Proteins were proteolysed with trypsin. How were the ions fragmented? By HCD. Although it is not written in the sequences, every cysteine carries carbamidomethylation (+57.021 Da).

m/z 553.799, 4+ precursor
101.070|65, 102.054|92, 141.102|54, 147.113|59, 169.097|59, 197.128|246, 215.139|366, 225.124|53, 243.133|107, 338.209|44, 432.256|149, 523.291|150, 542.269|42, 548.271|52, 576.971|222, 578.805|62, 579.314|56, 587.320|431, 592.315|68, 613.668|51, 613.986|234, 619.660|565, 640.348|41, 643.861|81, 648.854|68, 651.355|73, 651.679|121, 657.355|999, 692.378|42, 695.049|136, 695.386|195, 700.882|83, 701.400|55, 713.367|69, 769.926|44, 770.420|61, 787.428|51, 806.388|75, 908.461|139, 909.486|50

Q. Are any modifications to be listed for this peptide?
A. Negative.

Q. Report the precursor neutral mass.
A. Using (m/z − 1.00728) × 4, the mass is 2211.167 Da.

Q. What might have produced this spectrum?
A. ELLQRGDNLQQRITDERK
Estimated confidence: confident

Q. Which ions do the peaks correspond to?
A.
| m/z | ion |
|---|---|
| 101.070 | Q immonium |
| 102.054 | a1 |
| 147.113 | y1 |
| 215.139 | a2 |
| 225.124 | b2-18 |
| 243.133 | b2 |
| 338.209 | b3-18 |
| 432.256 | y3 |
| 523.291 | y8(2+) |
| 576.971 | y14(3+) |
| 578.805 | y9-17(2+) |
| 587.320 | y9(2+) |
| 619.660 | y15(3+) |
| 643.861 | y10(2+) |
| 657.355 | y16(3+) |
| 695.049 | y17(3+) |
| 695.386 | y17(3+) iso1 |
| 700.882 | y11(2+) |
| 908.461 | b8-18 |